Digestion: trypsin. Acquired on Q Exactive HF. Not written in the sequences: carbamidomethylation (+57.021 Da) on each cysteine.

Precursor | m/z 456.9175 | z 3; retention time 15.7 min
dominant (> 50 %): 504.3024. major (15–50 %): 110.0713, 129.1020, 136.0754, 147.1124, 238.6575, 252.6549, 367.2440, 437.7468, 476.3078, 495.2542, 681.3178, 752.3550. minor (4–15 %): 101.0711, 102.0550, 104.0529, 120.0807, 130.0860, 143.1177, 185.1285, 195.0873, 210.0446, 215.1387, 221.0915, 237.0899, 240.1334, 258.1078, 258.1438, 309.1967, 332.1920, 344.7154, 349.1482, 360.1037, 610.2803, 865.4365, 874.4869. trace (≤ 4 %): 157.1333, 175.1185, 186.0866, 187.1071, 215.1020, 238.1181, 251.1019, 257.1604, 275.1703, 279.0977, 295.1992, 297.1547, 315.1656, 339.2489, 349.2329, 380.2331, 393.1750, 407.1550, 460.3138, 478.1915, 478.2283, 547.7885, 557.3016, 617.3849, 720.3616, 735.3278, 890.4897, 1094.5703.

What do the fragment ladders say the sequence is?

The 3+ precursor ion, m/z 456.9175, has neutral mass 1367.731 Da.

y-ion series, C-terminus onward, starting at 19.018 (water plus a proton):
y1 147.1124: +128.0946 = K
y2 275.1703: +128.0579 = Q
y3 332.1920: +57.0217 = G
y4 495.2542: +163.0622 = Y
y5 610.2803: +115.0261 = D
y6 681.3178: +71.0375 = A
y7 752.3550: +71.0372 = A
y8 865.4365: +113.0815 = L/I
Remaining mass between the last y ion and MH+: 503.30 = a stretch of undetermined residues

b ladder from the N-terminus, baseline proton = 1.007:
b(n) 367.2440: +366.2367 = a stretch of undetermined residues
b(n) 504.3024: +137.0584 = H
b(n) 617.3849: +113.0825 = L/I
b(n) 874.4869: +257.1020 = a gap (could be A + W, or C(+57.02) + P, or E + Q, in either order)
b(n) 1094.5703: +220.0834 = a gap (could be G + Y, in either order)
From the last b ion up to MH+ less water: 256.16 = a gap (could be K + Q, in either order)

So far the sequence reads (366.2367 Da)HLAADYGQK, with masses in place of the unread parts. Each L may be isoleucine.

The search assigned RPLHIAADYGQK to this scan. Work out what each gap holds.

- RPL: calculated 366.238, observed 366.2367
Calculated mass 1367.731 Da; observed 1367.731 Da.

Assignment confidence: 99%
Assigned peaks: immonium Q (101.0711), immonium H (110.0713), y1-H2O (129.1020), y1-NH3 (130.0860), immonium Y (136.0754), y1 (147.1124), int IA-CO (157.1333), b3-H2O++ (175.1185), int IA (185.1285), int GQ (186.0866), int YG (221.0915), int DY-CO (251.1019), b4++ (252.6549), y2-H2O (257.1604), int AAD (258.1078), y2-NH3 (258.1438), y2 (275.1703), int DY (279.0977), b5++ (309.1967), y3-NH3 (315.1656), y3 (332.1920), a3 (339.2489), b6++ (344.7154), int YGQ (349.1482), b3-H2O (349.2329), b3 (367.2440), b7++ (380.2331), int ADYG (407.1550), b8++ (437.7468), a4 (476.3078), y4-NH3 (478.2283), y4 (495.2542), b4 (504.3024), b10++ (547.7885), y5 (610.2803), b5 (617.3849), y6 (681.3178), y7-NH3 (735.3278), y7 (752.3550), y8 (865.4365), b8 (874.4869), b10 (1094.5703)